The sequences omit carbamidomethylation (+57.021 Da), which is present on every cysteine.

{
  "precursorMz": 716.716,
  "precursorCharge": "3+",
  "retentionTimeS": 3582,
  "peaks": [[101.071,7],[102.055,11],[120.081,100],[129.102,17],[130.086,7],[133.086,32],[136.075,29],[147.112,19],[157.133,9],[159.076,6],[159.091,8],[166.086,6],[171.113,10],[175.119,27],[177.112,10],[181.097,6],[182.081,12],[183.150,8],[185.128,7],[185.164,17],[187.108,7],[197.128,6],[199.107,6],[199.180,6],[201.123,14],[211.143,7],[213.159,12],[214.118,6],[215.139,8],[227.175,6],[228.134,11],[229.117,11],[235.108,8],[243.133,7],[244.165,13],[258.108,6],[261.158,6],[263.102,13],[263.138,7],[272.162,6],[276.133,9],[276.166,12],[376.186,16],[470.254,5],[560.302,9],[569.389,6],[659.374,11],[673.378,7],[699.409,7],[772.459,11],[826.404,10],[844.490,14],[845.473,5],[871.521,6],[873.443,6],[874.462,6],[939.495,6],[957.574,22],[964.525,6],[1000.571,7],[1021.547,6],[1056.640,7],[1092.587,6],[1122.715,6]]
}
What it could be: {"VQADAFLGAFQEVLVENVAK": "90%"}
PTMs: none | Formula: C98H154N24O30 | Calculated monoisotopic mass: 2147.1263 Da | Bonds covered: 8 of 19 | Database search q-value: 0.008
Matched peaks:
101.07 → imm Q
102.06 → imm E
120.08 → imm F
129.10 → y1-18
130.09 → y1-17
147.11 → y1
201.12 → y2-17
228.13 → b2
258.11 → int(ADA)
276.13 → int(GAF)
560.30 → y5
659.37 → y6
772.46 → y7
871.52 → y8
873.44 → b9
1000.57 → y9

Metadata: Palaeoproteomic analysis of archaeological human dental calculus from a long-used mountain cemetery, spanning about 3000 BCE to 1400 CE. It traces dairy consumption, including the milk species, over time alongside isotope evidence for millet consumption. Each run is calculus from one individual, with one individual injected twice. Experimental condition: organism: Homo sapiens; material: dental calculus; extract: EDTA demineralization, FASP tryptic digest. Cleaved with trypsin. Instrument used: Q Exactive HF.